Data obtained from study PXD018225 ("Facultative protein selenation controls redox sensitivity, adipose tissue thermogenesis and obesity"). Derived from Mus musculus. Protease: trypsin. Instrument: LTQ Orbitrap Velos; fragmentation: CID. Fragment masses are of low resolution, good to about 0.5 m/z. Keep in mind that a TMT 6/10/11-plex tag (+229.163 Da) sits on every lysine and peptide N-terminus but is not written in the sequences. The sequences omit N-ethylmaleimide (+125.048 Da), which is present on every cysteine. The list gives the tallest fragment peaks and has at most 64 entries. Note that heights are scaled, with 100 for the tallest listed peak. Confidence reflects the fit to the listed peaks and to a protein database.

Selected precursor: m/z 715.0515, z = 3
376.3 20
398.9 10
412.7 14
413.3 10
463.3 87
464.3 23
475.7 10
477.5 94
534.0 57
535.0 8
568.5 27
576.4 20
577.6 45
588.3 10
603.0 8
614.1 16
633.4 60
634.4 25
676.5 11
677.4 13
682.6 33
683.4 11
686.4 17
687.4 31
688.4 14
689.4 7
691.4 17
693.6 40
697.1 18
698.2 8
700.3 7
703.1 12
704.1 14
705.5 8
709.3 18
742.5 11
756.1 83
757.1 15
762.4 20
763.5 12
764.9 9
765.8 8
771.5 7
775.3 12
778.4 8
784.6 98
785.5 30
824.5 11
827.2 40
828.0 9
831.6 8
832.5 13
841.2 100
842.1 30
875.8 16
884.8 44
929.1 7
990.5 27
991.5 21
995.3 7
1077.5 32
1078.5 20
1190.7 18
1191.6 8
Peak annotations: [(376.3, "y(1)"), (463.3, "y(2)"), (576.4, "y(3)"), (633.4, "y(4)"), (762.4, "y(5)"), (990.5, "y(6)"), (1077.5, "y(7)"), (1190.7, "y(8)"), (778.4, "y(11)(2+)"), (588.3, "b(3)"), (687.4, "b(4)"), (824.5, "b(5)"), (412.7, "b(5)(2+)"), (477.5, "b(6)(2+)"), (534.0, "b(7)(2+)"), (577.6, "b(8)(2+)"), (691.4, "b(9)(2+)"), (756.1, "b(10)(2+)"), (784.6, "b(11)(2+)"), (841.2, "b(12)(2+)"), (884.8, "b(13)(2+)"), (568.5, "b(8)-H2O(2+)"), (682.6, "b(9)-H2O(2+)"), (775.3, "b(11)-H2O(2+)"), (709.3, "precursor-H2O(3+)"), (464.3, "y(2) 13C"), (634.4, "y(4) 13C"), (688.4, "b(4) 13C"), (763.5, "y(5) 13C"), (991.5, "y(6) 13C"), (1078.5, "y(7) 13C"), (1191.6, "y(8) 13C")]
Ranking:
1. MVQVHELSCEGISK 99%
Chemical formula: C87[13C]8H157N21[15N]2O28S2 | Theoretical neutral mass: 2142.1219 Da | Error: +5.0 ppm | Matched intensity: 72% | Bond coverage: 11 of 13 | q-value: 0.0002 | Stretches of unproven order: M1-Q3